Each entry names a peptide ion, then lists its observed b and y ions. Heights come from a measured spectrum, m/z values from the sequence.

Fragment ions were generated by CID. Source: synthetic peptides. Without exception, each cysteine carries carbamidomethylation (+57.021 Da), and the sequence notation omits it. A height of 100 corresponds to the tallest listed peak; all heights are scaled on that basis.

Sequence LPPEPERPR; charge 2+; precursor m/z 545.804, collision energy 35
	[489.262,100.0] "y(8)++"
	[880.464,41.1] "y(7)"
	[440.735,37.0] "y(7)++"
	[654.368,28.7] "y(5)"
	[428.273,12.4] "y(3)"
	[437.239,12.1] "b(4)"
	[783.411,10.9] "y(6)"
	[663.335,9.9] "b(6)"
	[327.688,9.3] "y(5)++"
	[272.172,5.6] "y(2)"
	[211.144,4.7] "b(2)"
	[819.436,4.0] "b(7)"
	[175.119,1.6] "y(1)"
	[458.748,1.5] "b(8)++"
	[392.209,1.4] "y(6)++"
	[916.489,1.3] "b(8)"
	[410.222,1.3] "b(7)++"
	[308.197,1.3] "b(3)"
	[534.292,0.9] "b(5)"
	[977.516,0.5] "y(8)"
	[557.315,0.5] "y(4)"
	[279.161,0.1] "y(4)++"

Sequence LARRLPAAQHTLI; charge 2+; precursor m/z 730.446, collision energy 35
	[673.904,100.0] "y(12)++"
	[664.899,27.8] "b(12)++"
	[850.478,8.8] "y(8)"
	[557.833,8.1] "b(10)++"
	[638.386,5.6] "y(11)++"
	[483.293,4.4] "y(4)"
	[963.562,4.3] "y(9)"
	[608.357,3.8] "b(11)++"
	[1119.663,3.6] "y(10)"
	[497.331,3.6] "b(4)"
	[977.600,3.1] "b(9)"
	[489.304,2.9] "b(9)++"
	[610.415,2.6] "b(5)"
	[707.468,2.3] "b(6)"
	[341.230,2.2] "b(3)"
	[849.542,2.1] "b(8)"
	[682.388,2.0] "y(6)"
	[611.351,1.7] "y(5)"
	[778.505,1.5] "b(7)"
	[560.335,1.4] "y(10)++"
	[425.275,1.2] "b(8)++"
	[425.743,1.2] "y(8)++"
	[482.285,0.9] "y(9)++"
	[753.425,0.5] "y(7)"
	[346.234,0.4] "y(3)"
	[354.237,0.4] "b(6)++"
	[1114.659,0.4] "b(10)"
	[245.186,0.3] "y(2)"
	[389.756,0.2] "b(7)++"
	[377.216,0.2] "y(7)++"
	[1328.791,0.1] "b(12)"
	[1275.764,0.1] "y(11)"

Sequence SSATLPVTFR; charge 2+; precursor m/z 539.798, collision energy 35
	[619.356,100.0] "y(5)"
	[460.240,29.2] "b(5)"
	[732.440,13.6] "y(6)"
	[833.488,9.4] "y(7)"
	[452.766,8.5] "y(8)++"
	[347.156,5.2] "b(4)"
	[522.303,4.7] "y(4)"
	[904.477,4.7] "b(9)"
	[904.525,4.7] "y(8)"
	[423.235,2.5] "y(3)"
	[322.187,1.7] "y(2)"
	[175.071,1.6] "b(2)"
	[175.119,1.6] "y(1)"
	[246.108,1.3] "b(3)"
	[656.361,1.0] "b(7)"
	[366.724,0.9] "y(6)++"
	[310.182,0.9] "y(5)++"
	[496.282,0.8] "y(9)++"
	[757.409,0.7] "b(8)"
	[557.293,0.4] "b(6)"
	[417.248,0.3] "y(7)++"
	[991.557,0.1] "y(9)"